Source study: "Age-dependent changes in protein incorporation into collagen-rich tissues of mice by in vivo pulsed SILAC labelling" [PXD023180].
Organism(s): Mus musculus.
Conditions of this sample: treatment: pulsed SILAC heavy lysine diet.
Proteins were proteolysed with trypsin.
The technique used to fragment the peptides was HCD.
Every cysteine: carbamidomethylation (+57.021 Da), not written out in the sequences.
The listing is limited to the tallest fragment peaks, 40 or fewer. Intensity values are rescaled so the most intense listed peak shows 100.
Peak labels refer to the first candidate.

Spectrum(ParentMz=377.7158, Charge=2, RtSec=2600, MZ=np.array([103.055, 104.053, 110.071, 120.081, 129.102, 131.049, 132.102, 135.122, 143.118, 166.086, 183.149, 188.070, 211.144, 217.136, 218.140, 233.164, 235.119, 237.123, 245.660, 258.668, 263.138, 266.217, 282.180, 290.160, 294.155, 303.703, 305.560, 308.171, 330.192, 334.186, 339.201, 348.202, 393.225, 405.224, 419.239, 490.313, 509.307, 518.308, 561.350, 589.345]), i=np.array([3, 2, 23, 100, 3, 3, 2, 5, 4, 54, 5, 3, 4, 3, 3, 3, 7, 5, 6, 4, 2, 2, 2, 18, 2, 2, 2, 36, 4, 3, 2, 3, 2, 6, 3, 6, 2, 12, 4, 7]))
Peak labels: 120.08 -> Imm-F; 166.09 -> y1; 308.17 -> b3; 110.07 -> Imm-H; 290.16 -> b3-H2O; 518.31 -> b5; 235.12 -> int HP; 589.35 -> b6; 405.22 -> b4; 490.31 -> a5; 183.15 -> int PL-CO; 237.12 -> y2; 561.35 -> a6; 143.12 -> a2; 211.14 -> int PL; 419.24 -> int HPLA; 348.20 -> int IHP; 282.18 -> int PLA
Peptide call: GIHPLAF
Estimated confidence: 80%
Other contenders: something else (confidence 20%)